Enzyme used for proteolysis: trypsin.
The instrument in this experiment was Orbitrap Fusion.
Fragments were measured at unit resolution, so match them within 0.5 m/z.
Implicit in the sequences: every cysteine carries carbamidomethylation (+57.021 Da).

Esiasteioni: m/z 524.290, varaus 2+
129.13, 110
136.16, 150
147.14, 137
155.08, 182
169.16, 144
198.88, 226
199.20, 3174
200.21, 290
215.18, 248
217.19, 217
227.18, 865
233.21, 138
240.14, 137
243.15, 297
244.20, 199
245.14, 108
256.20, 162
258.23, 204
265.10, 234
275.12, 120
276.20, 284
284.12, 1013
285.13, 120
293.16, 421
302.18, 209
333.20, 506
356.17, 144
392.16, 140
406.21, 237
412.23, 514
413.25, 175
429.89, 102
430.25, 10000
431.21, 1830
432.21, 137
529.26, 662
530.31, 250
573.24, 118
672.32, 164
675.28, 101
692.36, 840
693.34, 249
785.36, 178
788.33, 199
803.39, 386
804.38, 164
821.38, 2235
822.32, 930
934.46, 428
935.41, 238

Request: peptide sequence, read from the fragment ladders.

The neutral mass is 1046.565 Da for the 2+ precursor at m/z 524.290.

y series, read from the C-terminus, beginning at water plus a proton (19.018):
y1 147.14: +128.12 = K/Q
y2 276.20: +129.06 = E
y3 333.20: +57.00 = G
y4 430.25: +97.05 = P
y5 529.26: +99.01 = V
y6 692.36: +163.10 = Y
y7 821.38: +129.02 = E
y8 934.46: +113.08 = L/I
Delta (MH+ - last y): 113.11 = L/I

The spectrum matches IIEYVPGEK, whose calculated mass is 1046.565 Da. Note that the steps do not separate L from I or K from Q.

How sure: very strong, 99%
Marked peaks: {"147.14": "y1", "199.20": "a2", "227.18": "b2", "258.23": "y2-H2O", "265.10": "y5^2+", "276.20": "y2", "333.20": "y3", "412.23": "y4-H2O", "430.25": "y4", "431.21": "y4 M+1", "529.26": "y5", "530.31": "y5 M+1", "692.36": "y6", "693.34": "y6 M+1", "803.39": "y7-H2O", "821.38": "y7", "822.32": "y7 M+1", "934.46": "y8", "935.41": "y8 M+1"}